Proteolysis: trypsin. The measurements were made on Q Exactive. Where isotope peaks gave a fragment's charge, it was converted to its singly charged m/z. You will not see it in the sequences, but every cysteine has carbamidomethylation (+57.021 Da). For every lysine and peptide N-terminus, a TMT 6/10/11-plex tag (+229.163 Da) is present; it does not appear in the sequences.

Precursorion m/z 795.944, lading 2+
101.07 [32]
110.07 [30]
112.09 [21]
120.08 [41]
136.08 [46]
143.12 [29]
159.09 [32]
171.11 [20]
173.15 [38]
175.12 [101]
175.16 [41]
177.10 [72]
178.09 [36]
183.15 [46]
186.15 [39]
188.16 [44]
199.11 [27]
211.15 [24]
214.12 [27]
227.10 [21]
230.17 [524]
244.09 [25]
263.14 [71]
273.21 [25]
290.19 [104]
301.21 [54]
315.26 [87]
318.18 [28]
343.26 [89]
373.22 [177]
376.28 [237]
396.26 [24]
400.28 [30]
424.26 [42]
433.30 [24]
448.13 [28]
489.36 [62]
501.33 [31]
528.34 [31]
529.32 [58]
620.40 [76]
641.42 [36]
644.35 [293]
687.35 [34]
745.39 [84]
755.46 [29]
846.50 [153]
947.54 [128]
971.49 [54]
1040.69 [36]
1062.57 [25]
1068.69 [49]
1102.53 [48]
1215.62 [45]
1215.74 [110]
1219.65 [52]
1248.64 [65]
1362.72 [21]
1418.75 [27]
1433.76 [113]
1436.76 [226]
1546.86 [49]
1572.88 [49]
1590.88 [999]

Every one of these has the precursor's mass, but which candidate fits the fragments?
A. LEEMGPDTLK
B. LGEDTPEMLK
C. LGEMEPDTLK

Result: B, LGEDTPEMLK. For the b and y ions, the match counts are 6 for A, 15 for B and 9 for C.

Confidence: 0.99
Peak identities:
tag ion: 230.17
a1: 315.26
b1: 343.26
y1: 376.28
b2: 400.28
y2: 489.36
a3: 501.33
b3: 529.32
y3: 620.40
b4: 644.35
b5: 745.39
y5: 846.50
y6: 947.54
b7: 971.49
y7: 1062.57
b8: 1102.53
b9: 1215.62
y9: 1248.64
p: 1590.88